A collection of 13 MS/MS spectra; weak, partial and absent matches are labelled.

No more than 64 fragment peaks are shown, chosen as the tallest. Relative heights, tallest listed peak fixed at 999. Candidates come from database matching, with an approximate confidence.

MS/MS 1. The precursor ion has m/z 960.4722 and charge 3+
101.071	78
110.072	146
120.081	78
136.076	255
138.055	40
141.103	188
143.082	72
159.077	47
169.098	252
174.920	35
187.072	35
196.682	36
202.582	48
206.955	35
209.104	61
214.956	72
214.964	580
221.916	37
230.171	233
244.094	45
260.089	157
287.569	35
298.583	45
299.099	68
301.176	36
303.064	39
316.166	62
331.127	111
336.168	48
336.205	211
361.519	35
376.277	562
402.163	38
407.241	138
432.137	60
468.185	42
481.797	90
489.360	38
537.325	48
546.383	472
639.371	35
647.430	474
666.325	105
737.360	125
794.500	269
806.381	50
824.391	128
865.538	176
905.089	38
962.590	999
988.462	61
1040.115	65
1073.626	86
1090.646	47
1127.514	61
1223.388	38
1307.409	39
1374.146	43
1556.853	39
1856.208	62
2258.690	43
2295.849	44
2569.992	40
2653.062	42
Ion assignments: imm(Q) (101.071), imm(H) (110.072), imm(F) (120.081), imm(Y) (136.076), PA-CO internal (141.103), AA internal (143.082), AS internal (159.077), PA internal (169.098), DA internal (187.072), HA internal (209.104), intact tag (230.171), GDA internal (244.094), SGD internal (260.089), PAF internal (316.166), ASGD internal (331.127), b3 (336.205), y1 (376.277), b4 (407.241), y7 2+ (481.797), y2 (489.360), y3 (546.383), y4 (647.430), b7 (666.325), b8 (737.360), y5 (794.500), b9-H2O (806.381), b9 (824.391), y6 (865.538), y7 (962.590), y8-NH3 (1073.626), y8 (1090.646), b12-H2O (1127.514)
Call: VVHASGDASYSAGDSGDAAAQPAFTGIK[+229.1629] (0.90)
Calculated mass: 2878.3936 Da
Precursor mass error: +0.4 ppm
Backbone bonds with an ion: 13 of 27
Protein's organism: Homo sapiens

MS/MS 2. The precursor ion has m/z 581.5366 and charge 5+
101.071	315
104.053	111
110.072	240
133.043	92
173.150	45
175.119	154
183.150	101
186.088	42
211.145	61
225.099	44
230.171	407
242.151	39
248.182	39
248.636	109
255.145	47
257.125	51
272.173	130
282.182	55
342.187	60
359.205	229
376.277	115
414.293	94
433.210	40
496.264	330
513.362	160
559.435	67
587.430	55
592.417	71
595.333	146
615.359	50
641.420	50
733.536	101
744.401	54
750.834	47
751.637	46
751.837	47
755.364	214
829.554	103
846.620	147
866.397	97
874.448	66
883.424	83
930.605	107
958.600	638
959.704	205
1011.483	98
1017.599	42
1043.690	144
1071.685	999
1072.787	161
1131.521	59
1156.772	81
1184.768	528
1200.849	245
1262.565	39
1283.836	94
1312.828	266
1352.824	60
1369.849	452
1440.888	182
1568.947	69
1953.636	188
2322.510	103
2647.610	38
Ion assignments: imm(Q) (101.071), imm(M) (104.053), imm(H) (110.072), intact tag (230.171), b3 (342.187), y1 (376.277), b5-H2O (496.264), y6-NH3 2+ (592.417), y2 (733.536), y3 (846.620), y4 (959.704), y5 (1072.787), y6 (1200.849), b12 (1262.565)
Call: MPLATSTDHGHNLQTVQLLIK[+229.1629]K[+229.1629] (0.90)
Calculated mass: 2902.6468 Da
Precursor mass error: -0.1 ppm
Backbone bonds with an ion: 8 of 21
Protein's organism: Homo sapiens

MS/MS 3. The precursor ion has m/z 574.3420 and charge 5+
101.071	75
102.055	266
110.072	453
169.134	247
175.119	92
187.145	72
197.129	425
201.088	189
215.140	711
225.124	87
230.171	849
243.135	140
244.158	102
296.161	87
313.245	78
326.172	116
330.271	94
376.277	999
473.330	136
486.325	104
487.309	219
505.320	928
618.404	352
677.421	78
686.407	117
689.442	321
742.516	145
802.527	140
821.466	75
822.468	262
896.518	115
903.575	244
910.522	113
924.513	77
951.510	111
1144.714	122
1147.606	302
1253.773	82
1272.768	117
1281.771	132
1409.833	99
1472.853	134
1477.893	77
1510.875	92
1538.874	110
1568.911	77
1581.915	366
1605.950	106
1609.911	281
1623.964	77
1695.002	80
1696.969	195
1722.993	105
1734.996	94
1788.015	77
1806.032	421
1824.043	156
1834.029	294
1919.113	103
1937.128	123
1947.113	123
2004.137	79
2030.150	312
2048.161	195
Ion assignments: imm(Q) (101.071), a1 (102.055), imm(H) (110.072), AE internal (201.088), a2 (215.140), b2-H2O (225.124), intact tag (230.171), b2 (243.135), y2-H2O 2+ (244.158), b3-H2O (296.161), y1 (376.277), QK[+229.1629] internal (486.325), y2-H2O (487.309), y2 (505.320), y3 (618.404), AEQK[+229.1629] internal (686.407), y4 (689.442), y5 (802.527), y6 (903.575), b6-H2O (910.522), y9 (1281.771), b10-H2O (1568.911), b11-H2O (1696.969), b12-H2O (1834.029), b13-H2O (1947.113), b14-H2O (2048.161)
Call: ELAEQK[+229.1629]ATEK[+229.1629]QHITLALEK[+229.1629] (0.90)
Calculated mass: 2866.6736 Da
Precursor mass error: -0.0 ppm
Backbone bonds with an ion: 8 of 18
Protein's organism: Homo sapiens

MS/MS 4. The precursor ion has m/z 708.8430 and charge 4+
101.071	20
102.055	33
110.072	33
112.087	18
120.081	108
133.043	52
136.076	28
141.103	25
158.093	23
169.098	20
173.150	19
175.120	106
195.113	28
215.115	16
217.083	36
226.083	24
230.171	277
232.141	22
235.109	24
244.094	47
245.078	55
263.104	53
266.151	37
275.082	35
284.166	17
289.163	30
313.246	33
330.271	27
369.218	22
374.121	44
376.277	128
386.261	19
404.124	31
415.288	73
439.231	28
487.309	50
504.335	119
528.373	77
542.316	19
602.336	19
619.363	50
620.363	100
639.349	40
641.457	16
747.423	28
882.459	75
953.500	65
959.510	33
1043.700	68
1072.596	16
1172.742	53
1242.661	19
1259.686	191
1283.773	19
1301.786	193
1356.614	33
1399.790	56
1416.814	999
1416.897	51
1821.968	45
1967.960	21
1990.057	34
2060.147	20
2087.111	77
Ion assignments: imm(Q) (101.071), imm(E) (102.055), imm(R-NH3) (112.087), imm(C(cam)) (133.043), imm(Y) (136.076), y1-NH3 (158.093), y1 (175.120), intact tag (230.171), b2 (415.288), y3 (439.231), b3 (528.373), y5 (639.349), b4 (641.457), y8 (953.500)
Call: GK[+229.1629]LIEAEDNMNC[+57.0215]QM[+15.9949]SNITVTYR (0.45); GK[+229.1629]LIEAEDNM[+15.9949]NC[+57.0215]QMSNITVTYR (0.40)
Protein's organism: Homo sapiens

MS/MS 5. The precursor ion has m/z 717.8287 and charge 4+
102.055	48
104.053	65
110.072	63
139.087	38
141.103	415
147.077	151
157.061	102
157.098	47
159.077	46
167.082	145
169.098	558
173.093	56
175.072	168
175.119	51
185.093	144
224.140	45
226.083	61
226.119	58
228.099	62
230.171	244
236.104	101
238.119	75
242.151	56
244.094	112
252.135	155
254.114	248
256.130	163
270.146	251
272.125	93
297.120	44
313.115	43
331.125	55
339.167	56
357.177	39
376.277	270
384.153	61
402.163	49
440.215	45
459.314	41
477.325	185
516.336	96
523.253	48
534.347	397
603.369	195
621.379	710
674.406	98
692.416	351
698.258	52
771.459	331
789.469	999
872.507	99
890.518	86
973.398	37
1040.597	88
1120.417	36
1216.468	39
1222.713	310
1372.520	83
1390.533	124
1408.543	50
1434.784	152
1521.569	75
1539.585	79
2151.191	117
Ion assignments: imm(M) (104.053), imm(H) (110.072), PA-CO internal (141.103), a2 (147.077), b2-H2O (157.061), PS-CO internal (157.098), SA internal (159.077), PS-H2O internal (167.082), PA internal (169.098), AT internal (173.093), b2 (175.072), PS internal (185.093), intact tag (230.171), SPA-H2O internal (238.119), b3-H2O (244.094), PAT-H2O internal (252.135), PSS-H2O internal (254.114), SPA internal (256.130), PAT internal (270.146), PSS internal (272.125), b4-H2O (331.125), SPAT internal (357.177), y1 (376.277), b5-H2O (402.163), PSSPA internal (440.215), y2-H2O (459.314), y2 (477.325), y3-H2O (516.336), y3 (534.347), y4-H2O (603.369), y4 (621.379), y5-H2O (674.406), y5 (692.416), y6-H2O (771.459), y6 (789.469), y7-H2O (872.507), y7 (890.518), b10 (973.398), y9-H2O (1040.597), b14-H2O (1390.533), b14 (1408.543), b15-H2O (1521.569), b15 (1539.585)
Call: SSSSASQSNHSC[+57.0215]TSMPSSPATPASGTK[+229.1629] (0.90)
Calculated mass: 2867.2865 Da
Precursor mass error: -0.3 ppm
Backbone bonds with an ion: 11 of 26
Protein's organism: Homo sapiens

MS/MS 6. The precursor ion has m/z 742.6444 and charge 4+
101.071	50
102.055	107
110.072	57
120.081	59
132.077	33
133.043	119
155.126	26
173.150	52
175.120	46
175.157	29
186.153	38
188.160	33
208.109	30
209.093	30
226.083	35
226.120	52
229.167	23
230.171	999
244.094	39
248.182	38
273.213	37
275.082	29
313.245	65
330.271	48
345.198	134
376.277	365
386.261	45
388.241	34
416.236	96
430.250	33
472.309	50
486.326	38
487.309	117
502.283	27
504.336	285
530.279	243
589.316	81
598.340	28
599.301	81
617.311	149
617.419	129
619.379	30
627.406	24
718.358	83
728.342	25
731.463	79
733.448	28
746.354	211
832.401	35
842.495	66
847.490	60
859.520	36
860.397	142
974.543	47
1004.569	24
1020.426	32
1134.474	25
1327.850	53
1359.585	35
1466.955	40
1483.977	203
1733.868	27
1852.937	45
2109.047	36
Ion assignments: imm(Q) (101.071), imm(E) (102.055), imm(F) (120.081), imm(C(cam)) (133.043), intact tag (230.171), y1 (376.277), y2-H2O (486.326), y2-NH3 (487.309), y2 (504.336), y3 (617.419), NK[+229.1629]F internal (619.379), y4 (731.463), K[+229.1629]FLD internal (733.448), y5-NH3 (842.495), y5 (859.520), y6 (974.543), b10-NH3 (1359.585), b11 (1733.868), b14 (2109.047)
Call: DANSENC[+57.0215]NK[+229.1629]NK[+229.1629]FLDQNLQK[+229.1629] (0.90)
Calculated mass: 2966.5489 Da
Precursor mass error: -0.1 ppm
Backbone bonds with an ion: 7 of 18
Protein's organism: Homo sapiens

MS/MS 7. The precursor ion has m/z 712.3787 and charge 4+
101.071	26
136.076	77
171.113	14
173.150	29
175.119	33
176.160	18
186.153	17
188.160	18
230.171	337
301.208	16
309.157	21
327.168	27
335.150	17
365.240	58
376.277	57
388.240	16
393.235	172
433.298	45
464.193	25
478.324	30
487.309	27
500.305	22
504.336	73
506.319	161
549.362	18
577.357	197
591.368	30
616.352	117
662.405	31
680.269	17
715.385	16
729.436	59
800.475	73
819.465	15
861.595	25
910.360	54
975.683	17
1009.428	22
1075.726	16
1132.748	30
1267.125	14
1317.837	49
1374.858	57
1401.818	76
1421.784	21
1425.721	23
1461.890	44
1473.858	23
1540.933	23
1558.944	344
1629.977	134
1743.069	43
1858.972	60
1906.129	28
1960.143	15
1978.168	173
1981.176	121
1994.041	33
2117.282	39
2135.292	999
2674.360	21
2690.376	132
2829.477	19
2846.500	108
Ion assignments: none made
Call: no reliable match

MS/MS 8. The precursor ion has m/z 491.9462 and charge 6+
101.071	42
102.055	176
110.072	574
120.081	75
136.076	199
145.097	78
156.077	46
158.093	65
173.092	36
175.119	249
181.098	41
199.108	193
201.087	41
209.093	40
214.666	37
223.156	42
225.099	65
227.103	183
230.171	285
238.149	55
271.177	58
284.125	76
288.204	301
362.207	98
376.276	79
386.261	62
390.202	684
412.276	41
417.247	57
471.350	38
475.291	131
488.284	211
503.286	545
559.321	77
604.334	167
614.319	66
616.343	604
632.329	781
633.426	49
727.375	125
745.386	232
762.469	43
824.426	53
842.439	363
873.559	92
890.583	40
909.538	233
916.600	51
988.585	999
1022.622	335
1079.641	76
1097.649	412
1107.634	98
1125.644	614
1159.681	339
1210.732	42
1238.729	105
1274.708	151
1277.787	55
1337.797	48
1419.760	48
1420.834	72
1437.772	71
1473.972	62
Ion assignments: imm(E) (102.055), imm(H) (110.072), imm(F) (120.081), imm(Y) (136.076), y1-NH3 (158.093), y1 (175.119), intact tag (230.171), LFE internal (390.202), y3 (633.426), y4 (762.469), b4 (873.559), y5 (909.538), b5 (988.585), y6 (1022.622), a6 (1097.649), b6-H2O (1107.634), b6 (1125.644), y7 (1159.681), a7 (1210.732), b7 (1238.729), y8 (1274.708), b8 (1337.797), y9-H2O (1419.760), b9-H2O (1420.834), y9 (1437.772)
Call: [+229.1629]-TANK[+229.1629]DHLVTAYN[+0.9840]HLFETK[+229.1629]R (0.99)
Calculated mass: 2945.6332 Da
Precursor mass error: +0.1 ppm
Backbone bonds with an ion: 13 of 18
Protein's organism: Homo sapiens

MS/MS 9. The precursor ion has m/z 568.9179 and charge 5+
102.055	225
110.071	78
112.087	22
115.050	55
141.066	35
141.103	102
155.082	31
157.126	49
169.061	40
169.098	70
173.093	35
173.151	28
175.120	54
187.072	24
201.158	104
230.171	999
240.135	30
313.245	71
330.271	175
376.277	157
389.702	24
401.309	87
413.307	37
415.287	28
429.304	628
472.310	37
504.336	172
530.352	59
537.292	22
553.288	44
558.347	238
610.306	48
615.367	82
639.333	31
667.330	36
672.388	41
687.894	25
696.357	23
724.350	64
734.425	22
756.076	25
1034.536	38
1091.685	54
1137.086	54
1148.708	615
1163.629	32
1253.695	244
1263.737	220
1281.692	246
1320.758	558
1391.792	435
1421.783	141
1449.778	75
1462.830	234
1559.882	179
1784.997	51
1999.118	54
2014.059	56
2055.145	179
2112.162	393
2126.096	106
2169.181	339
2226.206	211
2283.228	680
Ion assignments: imm(E) (102.055), imm(R-NH3) (112.087), GG internal (115.050), AP-CO internal (141.103), PG internal (155.082), EG-H2O internal (169.061), AP internal (169.098), EG internal (187.072), intact tag (230.171), APA internal (240.135), a1 (330.271), y1 (376.277), a2 (401.309), GK[+229.1629] internal (415.287), b2 (429.304), y2 (504.336), a3 (530.352), b3 (558.347), b4 (615.367), b5 (672.388), y4 (734.425), y5 (1091.685), y6 (1148.708), a13 (1253.695), y7 (1263.737), b13 (1281.692), y8 (1320.758), y9 (1391.792), a15 (1421.783), b15 (1449.778), y10 (1462.830), y11 (1559.882), y14 (1784.997), y17 (2055.145), y18 (2112.162), y19 (2169.181), y20 (2226.206), y21 (2283.228)
Call: K[+229.1629]AEGGGGGGRPGAPAAGDGK[+229.1629]TEQK[+229.1629] (0.80); [+229.1629]-KAEGGGGGGRPGAPAAGDGK[+229.1629]TEQK[+229.1629] (0.15)
Protein's organism: Homo sapiens

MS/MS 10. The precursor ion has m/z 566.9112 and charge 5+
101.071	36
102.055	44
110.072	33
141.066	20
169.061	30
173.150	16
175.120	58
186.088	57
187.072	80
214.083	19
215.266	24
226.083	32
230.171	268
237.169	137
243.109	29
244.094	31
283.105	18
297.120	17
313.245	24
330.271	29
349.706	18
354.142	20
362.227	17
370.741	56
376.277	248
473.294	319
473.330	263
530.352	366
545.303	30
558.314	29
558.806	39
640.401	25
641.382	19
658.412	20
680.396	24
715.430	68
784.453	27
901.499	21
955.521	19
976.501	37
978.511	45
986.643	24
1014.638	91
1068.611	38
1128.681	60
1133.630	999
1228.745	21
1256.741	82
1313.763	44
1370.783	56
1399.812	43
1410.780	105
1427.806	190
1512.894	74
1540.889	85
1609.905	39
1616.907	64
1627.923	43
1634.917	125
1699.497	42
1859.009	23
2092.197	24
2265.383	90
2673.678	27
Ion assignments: imm(Q) (101.071), imm(E) (102.055), GE-H2O internal (169.061), QG internal (186.088), GE internal (187.072), GEG-H2O internal (226.083), intact tag (230.171), y2 2+ (237.169), NQ internal (243.109), GEG internal (244.094), a1 (330.271), y5-NH3 2+ (349.706), y1 (376.277), b2 (473.294), y2 (473.330), y3 (530.352), y4-H2O (640.401), y4-NH3 (641.382), y4 (658.412), y5 (715.430), PSK[+229.1629]NQ internal (784.453), y7 (901.499), a5 (986.643), b5 (1014.638), b6 (1128.681), a7 (1228.745), b7 (1256.741), b8 (1313.763), b9 (1370.783), a10 (1399.812), b10-NH3 (1410.780), b10 (1427.806), a11 (1512.894), b11 (1540.889), b12-H2O (1609.905), b12 (1627.923), b15 (1859.009)
Call: K[+229.1629]DPSK[+229.1629]NQGGGLSSSGAGEGQGPK[+229.1629] (0.99)
Calculated mass: 2829.5189 Da
Precursor mass error: +0.2 ppm
Backbone bonds with an ion: 16 of 22
Protein's organism: Homo sapiens

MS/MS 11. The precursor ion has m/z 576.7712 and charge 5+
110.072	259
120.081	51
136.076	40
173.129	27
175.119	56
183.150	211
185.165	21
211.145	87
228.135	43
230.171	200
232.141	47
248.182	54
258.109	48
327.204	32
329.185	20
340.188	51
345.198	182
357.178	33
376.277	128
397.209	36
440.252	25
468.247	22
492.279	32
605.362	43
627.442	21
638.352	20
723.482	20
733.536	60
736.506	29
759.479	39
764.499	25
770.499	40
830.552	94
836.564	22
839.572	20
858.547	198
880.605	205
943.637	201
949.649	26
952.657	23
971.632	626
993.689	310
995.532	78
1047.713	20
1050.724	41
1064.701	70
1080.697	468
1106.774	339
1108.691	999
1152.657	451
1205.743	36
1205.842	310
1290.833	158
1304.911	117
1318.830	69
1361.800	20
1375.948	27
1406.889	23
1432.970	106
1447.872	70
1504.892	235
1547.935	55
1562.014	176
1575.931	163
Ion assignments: imm(H) (110.072), imm(F) (120.081), PL-CO internal (183.150), PL internal (211.145), GAV internal (228.135), intact tag (230.171), EGA internal (258.109), GAVV internal (327.204), PLE internal (340.188), b1 (345.198), EGAV internal (357.178), y1 (376.277), PLEG internal (397.209), PLEGA internal (468.247), GK[+229.1629]VL internal (627.442), y2 (733.536), b3 (759.479), a4 (830.552), b4 (858.547), y3 (880.605), a5 (943.637), b5 (971.632), y4 (993.689), a6 (1080.697), y5 (1106.774), b6 (1108.691), b7 (1205.743), y6 (1205.842), a8 (1290.833), y7 (1304.911), b8 (1318.830), y8 (1375.948), y9 (1432.970), b9 (1447.872), b10 (1504.892), a11 (1547.935), y10 (1562.014), b11 (1575.931)
Call: [+229.1629]-N[+0.9840]GK[+229.1629]VLHPLEGAVVIIFK[+229.1629]K[+229.1629] (0.99)
Calculated mass: 2878.8183 Da
Precursor mass error: +0.4 ppm
Backbone bonds with an ion: 16 of 17
Protein's organism: Homo sapiens

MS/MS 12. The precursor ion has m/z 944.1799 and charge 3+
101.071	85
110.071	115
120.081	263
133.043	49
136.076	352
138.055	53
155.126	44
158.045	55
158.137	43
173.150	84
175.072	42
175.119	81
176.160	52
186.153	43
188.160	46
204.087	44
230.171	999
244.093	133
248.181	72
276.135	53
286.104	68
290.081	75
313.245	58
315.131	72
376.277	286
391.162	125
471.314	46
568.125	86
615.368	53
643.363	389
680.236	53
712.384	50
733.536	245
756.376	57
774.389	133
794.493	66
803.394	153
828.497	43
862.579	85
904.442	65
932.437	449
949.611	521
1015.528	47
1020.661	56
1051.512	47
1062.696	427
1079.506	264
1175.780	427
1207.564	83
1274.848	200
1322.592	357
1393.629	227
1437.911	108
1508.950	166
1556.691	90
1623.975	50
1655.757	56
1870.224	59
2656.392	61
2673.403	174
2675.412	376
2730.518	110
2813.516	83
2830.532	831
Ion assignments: imm(Q) (101.071), imm(F) (120.081), imm(C(cam)) (133.043), imm(Y) (136.076), intact tag (230.171), QD internal (244.093), FQ internal (276.135), C[+57.0215]E internal (290.081), QDA internal (315.131), y1 (376.277), FQD internal (391.162), a3 (615.368), b3 (643.363), y2 (733.536), b4 (803.394), y3 (862.579), a5 (904.442), b5 (932.437), y4 (949.611), a6 (1051.512), y5 (1062.696), b6 (1079.506), y6 (1175.780), b7 (1207.564), y7 (1274.848), b8 (1322.592), b9 (1393.629), y8 (1437.911), y9 (1508.950), b10 (1556.691), y10 (1623.975), b11 (1655.757), parent (2830.532)
Call: [+229.1629]-GQK[+100.0160]C[+57.0215]EFQDAYVLLSEK[+229.1629]K[+229.1629] (0.90)
Calculated mass: 2829.5191 Da
Precursor mass error: -0.4 ppm
Backbone bonds with an ion: 14 of 16
Protein's organism: Homo sapiens

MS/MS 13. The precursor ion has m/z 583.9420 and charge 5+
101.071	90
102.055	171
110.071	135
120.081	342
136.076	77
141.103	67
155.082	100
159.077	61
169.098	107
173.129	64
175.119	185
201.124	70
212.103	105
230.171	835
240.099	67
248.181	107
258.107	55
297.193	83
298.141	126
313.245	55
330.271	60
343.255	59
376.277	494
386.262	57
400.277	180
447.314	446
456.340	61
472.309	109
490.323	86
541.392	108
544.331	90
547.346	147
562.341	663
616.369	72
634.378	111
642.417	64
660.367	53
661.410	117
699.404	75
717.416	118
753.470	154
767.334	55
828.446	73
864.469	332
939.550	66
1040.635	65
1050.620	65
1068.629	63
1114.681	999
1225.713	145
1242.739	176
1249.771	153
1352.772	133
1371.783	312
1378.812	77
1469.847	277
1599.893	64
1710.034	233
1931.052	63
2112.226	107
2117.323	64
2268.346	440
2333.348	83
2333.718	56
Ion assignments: imm(E) (102.055), imm(F) (120.081), b2 (155.082), b3 (212.103), intact tag (230.171), PAE internal (298.141), y1 (376.277), y2 (447.314), y3-H2O (544.331), y3 (562.341), AVNK[+229.1629] internal (642.417), y4 (661.410), a9 (1040.635), b9-H2O (1050.620), b9 (1068.629), b12 (1352.772), b13 (1710.034)
Call: GPGLEK[+229.1629]TGVAVNK[+229.1629]PAEFTVDAK[+229.1629] (0.90)
Calculated mass: 2914.6736 Da
Precursor mass error: -0.0 ppm
Backbone bonds with an ion: 9 of 21
Protein's organism: Homo sapiens

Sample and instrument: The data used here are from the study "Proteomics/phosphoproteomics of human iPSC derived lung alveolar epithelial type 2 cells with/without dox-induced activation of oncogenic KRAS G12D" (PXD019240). Species: Homo sapiens. For digestion, trypsin was used. Instrument: Q Exactive HF-X. Where isotope peaks gave a fragment's charge, it was converted to its singly charged m/z.